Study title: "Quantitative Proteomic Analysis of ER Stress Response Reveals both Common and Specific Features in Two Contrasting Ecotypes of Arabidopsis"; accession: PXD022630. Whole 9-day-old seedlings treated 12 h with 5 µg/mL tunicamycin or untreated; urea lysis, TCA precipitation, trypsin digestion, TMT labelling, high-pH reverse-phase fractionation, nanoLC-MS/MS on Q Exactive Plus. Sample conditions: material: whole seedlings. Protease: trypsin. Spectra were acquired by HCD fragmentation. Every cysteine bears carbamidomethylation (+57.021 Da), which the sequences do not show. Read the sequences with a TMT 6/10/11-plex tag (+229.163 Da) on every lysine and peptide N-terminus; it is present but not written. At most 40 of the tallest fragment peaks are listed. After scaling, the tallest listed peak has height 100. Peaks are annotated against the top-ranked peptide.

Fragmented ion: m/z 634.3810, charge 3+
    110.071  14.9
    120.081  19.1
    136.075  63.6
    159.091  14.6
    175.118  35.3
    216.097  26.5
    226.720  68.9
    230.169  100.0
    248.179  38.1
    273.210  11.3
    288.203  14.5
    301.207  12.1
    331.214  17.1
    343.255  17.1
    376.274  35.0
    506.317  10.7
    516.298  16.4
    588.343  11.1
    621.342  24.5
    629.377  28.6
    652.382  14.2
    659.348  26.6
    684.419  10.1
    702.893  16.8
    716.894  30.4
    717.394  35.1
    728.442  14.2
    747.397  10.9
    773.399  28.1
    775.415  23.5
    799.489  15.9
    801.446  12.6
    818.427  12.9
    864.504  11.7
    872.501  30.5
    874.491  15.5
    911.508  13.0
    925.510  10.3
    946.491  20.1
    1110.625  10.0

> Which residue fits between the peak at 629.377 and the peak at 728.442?
Observed difference: 99.065. Matching residue: valine (V). Residue mass: 99.068.

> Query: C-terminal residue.
Arginine, written R.

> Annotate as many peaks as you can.
230.169: whole tag | 175.118: y1 | 872.501: y5-H2O | 629.377: b4 | 331.214: y3^2+ | 516.298: b3 | 799.489: b6 | 728.442: b5 | 301.207: b1 | 273.210: a1 | 684.419: y10-H2O^2+

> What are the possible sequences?
AQSLVALVNDKER
Est. probability: 90%
Other contenders: n/a